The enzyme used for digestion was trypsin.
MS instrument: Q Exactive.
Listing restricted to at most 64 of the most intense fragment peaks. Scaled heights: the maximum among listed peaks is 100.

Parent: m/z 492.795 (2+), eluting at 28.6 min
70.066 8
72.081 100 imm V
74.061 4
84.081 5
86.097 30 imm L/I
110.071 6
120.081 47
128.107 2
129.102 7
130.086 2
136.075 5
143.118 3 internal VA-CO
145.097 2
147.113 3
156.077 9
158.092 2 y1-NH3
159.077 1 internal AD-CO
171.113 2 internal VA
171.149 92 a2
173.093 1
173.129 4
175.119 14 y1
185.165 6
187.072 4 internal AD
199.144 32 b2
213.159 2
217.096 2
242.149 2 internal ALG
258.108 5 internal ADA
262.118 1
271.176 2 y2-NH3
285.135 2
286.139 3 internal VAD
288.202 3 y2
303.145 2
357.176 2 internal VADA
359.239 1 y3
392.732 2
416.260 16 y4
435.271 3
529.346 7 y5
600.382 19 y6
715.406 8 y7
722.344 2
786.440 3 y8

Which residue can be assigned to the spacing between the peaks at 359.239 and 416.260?
Observed difference: 57.021. Matching residue: glycine (G). Residue mass: 57.021.

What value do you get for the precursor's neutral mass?
First m/z − 1.00728, then × 2: 983.575 Da.

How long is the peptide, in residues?
Length: 10 residues.

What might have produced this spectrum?
VVADALGALR
How sure: 99%

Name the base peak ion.
At m/z 72.081 the ion is imm V, which denotes the immonium ion of valine.

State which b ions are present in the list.
b2.

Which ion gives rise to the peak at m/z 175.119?
The ion at m/z 175.119 is y1, corresponding to the last residue (R), charge 1+.

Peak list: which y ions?
y1, y2, y3, y4, y5, y6, y7 and y8.